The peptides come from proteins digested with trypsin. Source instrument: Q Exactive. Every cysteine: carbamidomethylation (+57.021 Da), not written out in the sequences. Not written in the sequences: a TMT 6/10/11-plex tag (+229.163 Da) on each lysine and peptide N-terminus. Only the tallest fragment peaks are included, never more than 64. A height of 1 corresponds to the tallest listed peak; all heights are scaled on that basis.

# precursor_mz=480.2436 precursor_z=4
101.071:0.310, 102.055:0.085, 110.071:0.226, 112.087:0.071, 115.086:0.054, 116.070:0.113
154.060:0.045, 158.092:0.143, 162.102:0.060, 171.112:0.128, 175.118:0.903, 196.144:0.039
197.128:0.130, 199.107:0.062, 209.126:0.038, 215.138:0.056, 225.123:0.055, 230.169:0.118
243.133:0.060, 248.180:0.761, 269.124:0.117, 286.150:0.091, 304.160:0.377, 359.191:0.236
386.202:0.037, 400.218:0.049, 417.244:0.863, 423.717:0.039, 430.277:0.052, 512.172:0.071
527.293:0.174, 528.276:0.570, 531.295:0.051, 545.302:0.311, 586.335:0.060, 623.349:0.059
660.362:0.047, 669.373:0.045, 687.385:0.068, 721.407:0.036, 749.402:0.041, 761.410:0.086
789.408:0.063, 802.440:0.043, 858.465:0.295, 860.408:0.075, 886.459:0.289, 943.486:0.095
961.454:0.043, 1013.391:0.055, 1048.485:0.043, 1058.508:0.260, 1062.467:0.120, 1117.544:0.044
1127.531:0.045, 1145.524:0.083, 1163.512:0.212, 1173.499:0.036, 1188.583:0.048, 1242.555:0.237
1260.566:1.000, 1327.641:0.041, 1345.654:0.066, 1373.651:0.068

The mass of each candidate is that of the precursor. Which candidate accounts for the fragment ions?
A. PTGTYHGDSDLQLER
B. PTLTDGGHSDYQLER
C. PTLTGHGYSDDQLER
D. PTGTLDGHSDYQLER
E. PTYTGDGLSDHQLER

Candidate A. Matched b and y ion counts: 12 for A, 6 for B, 6 for C, 7 for D and 8 for E.

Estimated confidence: 99%
Identified fragments: 1260.57 = b10; 175.12 = y1; 417.24 = y3; 528.28 = y4-17; 304.16 = y2; 545.30 = y4; 101.07 = immonium Q; 858.47 = a6; 886.46 = b6; 1058.51 = b8; 1242.56 = b10-18; 110.07 = immonium H; 527.29 = y4-18; 158.09 = y1-17; 230.17 = tag ion; 943.49 = b7; 286.15 = y2-18; 102.06 = immonium E; 112.09 = immonium R-17; 1373.65 = b11; 1345.65 = a11; 586.34 = b4; 243.13 = internal-LE; 215.14 = internal-LE-28; 225.12 = internal-LE-18; 400.22 = y3-17; 1127.53 = b9-18; 749.40 = b5; 209.13 = y3^2+; 721.41 = a5